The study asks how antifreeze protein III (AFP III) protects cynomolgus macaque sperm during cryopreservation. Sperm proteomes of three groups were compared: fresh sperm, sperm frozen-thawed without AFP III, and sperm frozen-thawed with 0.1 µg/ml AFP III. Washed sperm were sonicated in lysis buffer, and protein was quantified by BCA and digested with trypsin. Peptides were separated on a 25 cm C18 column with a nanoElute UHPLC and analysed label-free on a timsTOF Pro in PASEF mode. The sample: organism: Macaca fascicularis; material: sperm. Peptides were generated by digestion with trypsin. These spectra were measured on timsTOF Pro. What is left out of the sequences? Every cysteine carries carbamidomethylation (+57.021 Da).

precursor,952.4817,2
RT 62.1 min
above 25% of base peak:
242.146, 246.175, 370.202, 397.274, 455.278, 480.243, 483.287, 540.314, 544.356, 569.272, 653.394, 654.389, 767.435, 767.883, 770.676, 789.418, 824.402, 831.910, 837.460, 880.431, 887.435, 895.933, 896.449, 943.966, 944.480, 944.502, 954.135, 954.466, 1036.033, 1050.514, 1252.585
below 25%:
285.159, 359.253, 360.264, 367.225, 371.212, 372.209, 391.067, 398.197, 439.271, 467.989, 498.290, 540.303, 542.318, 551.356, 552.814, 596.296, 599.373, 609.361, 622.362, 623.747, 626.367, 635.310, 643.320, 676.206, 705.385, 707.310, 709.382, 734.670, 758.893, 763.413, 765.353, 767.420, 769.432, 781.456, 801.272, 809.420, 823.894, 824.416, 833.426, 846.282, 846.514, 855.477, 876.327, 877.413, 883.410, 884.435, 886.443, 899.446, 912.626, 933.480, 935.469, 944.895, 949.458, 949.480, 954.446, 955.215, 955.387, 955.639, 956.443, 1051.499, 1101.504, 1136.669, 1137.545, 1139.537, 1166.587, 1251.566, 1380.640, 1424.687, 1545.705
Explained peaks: y2 +VK = 246.175, y7 = 789.418, y8 +C = 949.458, y9 +T = 1050.514, y10 +S = 1137.545, y10^2 = 569.272, y11 +N = 1251.566, y14^2 +LGL = 767.883, y15^2 +Q = 831.910, y16^2 +Q = 895.933, b2 +LQ = 242.146, b3 +Q = 370.202, b4 +L = 483.287, b5 +G = 540.314, b6 +L = 653.394, b7 +N = 767.435, b14 = 1545.705, y14-H2O^2 = 758.893, y16-NH3^2 = 887.435, b8-NH3 = 837.460, prec-NH3^2 = 943.966
Candidate peptides:
1) LQQLGLNSTCDDSILVK	99%
Mods: only the fixed ones
Formula: C80H138N22O29S
Monoisotopic mass: 1902.9721 Da
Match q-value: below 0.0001
Measured neutral mass: 1902.949 Da
Cleavage: one end was not made by the enzyme